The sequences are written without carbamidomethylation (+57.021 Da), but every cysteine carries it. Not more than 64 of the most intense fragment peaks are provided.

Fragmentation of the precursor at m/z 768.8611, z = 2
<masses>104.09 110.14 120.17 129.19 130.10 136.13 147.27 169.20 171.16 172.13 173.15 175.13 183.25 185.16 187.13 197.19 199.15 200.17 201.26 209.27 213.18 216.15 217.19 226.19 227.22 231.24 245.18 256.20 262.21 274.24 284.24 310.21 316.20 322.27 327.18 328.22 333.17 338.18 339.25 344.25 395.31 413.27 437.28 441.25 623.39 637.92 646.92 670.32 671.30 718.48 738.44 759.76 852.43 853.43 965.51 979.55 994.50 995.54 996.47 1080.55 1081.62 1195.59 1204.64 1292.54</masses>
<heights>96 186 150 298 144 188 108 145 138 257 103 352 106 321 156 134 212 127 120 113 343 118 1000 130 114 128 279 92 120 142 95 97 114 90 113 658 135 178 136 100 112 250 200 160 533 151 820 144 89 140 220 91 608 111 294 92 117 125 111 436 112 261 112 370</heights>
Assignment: MLPDDINDWYVR (confident)
Mods: none
Molecular formula: C69H101N17O21S
Calculated monoisotopic mass: 1535.7079 Da
Precursor mass error: -0.1 ppm
Explained intensity: 46%
Bond coverage: 10 of 11
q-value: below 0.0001
Order taken from the database: M1-L2
Fragment annotation: 136.13 is Y immonium, 175.13 is y1, 217.19 is a2, 245.18 is b2, 256.20 is y2-H2O, 274.24 is y2, 437.28 is y3, 623.39 is y4, 646.92 is y10^2, 738.44 is y5, 759.76 is precursor-H2O^2, 852.43 is y6, 853.43 is y6 iso1, 965.51 is y7, 1080.55 is y8, 1081.62 is y8 iso1, 1195.59 is y9, 1292.54 is y10

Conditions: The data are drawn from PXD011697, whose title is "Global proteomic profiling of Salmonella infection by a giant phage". Digest: trypsin. Data were collected on Orbitrap Fusion Lumos. Fragment m/z values are accurate only to about 0.5.